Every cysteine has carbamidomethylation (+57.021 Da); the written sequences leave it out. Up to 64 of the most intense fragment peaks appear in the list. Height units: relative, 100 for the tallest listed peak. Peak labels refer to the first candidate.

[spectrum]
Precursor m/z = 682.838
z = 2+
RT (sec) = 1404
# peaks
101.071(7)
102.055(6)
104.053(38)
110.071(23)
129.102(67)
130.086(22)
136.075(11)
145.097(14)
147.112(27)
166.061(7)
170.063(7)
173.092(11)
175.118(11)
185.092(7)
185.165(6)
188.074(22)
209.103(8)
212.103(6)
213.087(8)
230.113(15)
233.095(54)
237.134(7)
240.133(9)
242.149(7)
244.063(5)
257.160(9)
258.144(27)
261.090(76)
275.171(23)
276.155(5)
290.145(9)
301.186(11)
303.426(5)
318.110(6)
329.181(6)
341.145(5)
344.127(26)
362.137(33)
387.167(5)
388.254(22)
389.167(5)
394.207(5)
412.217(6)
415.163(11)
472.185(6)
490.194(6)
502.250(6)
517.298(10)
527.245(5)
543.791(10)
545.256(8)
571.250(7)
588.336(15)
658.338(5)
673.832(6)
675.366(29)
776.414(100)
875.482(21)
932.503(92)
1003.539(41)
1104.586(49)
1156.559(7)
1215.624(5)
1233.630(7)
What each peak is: 101.07 -> immonium Q; 102.06 -> immonium E; 104.05 -> immonium M; 129.10 -> y1-H2O; 130.09 -> y1-NH3; 145.10 -> TA-CO internal; 147.11 -> y1; 173.09 -> TA internal; 212.10 -> TAG-H2O internal; 230.11 -> TAG internal; 233.10 -> a2; 242.15 -> IQ internal; 257.16 -> y2-H2O; 258.14 -> y2-NH3; 261.09 -> b2; 275.17 -> y2; 329.18 -> y6-H2O^2+; 344.13 -> b3-H2O; 362.14 -> b3; 388.25 -> y3; 389.17 -> TSAE internal; 415.16 -> b4-H2O; 472.19 -> b5-H2O; 490.19 -> b5; 517.30 -> y4; 543.79 -> y11-H2O^2+; 571.25 -> b6-H2O; 588.34 -> y5; 658.34 -> y6-NH3; 673.83 -> precursor-H2O^2+; 675.37 -> y6; 776.41 -> y7; 875.48 -> y8; 932.50 -> y9; 1003.54 -> y10; 1104.59 -> y11; 1215.62 -> y12-H2O; 1233.63 -> y12
Assignment: METAGVTSAEIQK
Conf.: 99%
Competing matches: -
PTMs: none
Calculated monoisotopic mass: 1363.6653 Da
Explained intensity: 81%
Bonds covered: 12 of 12
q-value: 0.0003
Precursor neutral mass: 1363.661 Da
Residues the ladder does not order: none

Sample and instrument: Protease used: trypsin. Instrument: Q Exactive HF-X.